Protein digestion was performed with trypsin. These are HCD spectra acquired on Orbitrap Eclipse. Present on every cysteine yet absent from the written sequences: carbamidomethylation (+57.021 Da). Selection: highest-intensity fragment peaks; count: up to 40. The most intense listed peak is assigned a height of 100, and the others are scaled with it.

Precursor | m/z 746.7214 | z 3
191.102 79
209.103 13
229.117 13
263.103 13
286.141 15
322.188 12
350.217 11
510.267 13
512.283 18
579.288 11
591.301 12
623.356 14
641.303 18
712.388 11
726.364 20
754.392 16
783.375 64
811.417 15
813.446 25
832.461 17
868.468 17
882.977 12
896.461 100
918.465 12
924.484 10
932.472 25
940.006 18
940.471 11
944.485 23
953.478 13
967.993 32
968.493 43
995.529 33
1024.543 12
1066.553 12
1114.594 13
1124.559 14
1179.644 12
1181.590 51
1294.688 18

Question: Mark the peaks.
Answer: 191.10 y2 | 209.10 internal HA | 229.12 internal VE | 286.14 internal VEG | 322.19 internal HAI | 350.22 b3 | 512.28 y5 | 579.29 b5 | 591.30 b11++ | 712.39 y7 | 726.36 b6 | 783.38 b7 | 813.45 y8 | 868.47 a8 | 896.46 b8 | 932.47 b17++ | 944.49 y9 | 967.99 b18++ | 968.49 b18++ iso1 | 995.53 b9 | 1024.54 b19++ | 1066.55 b20-NH3++ | 1114.59 y11 | 1124.56 b10 | 1181.59 b11 | 1294.69 b12

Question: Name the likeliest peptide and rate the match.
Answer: VIHDNFGIVEGLMTTVHAITA
Probability: 99%
Close rivals: none close

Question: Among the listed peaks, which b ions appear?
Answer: b3, b5, b6, b7, b8, b9, b10, b11, b12, b17, b18 and b19.

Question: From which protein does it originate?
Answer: Glyceraldehyde-3-phosphate dehydrogenase (GAPDH, P17244), residues 161 to 181; the same sequence is also encoded elsewhere (other genes: 12).

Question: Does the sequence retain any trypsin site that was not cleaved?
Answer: None.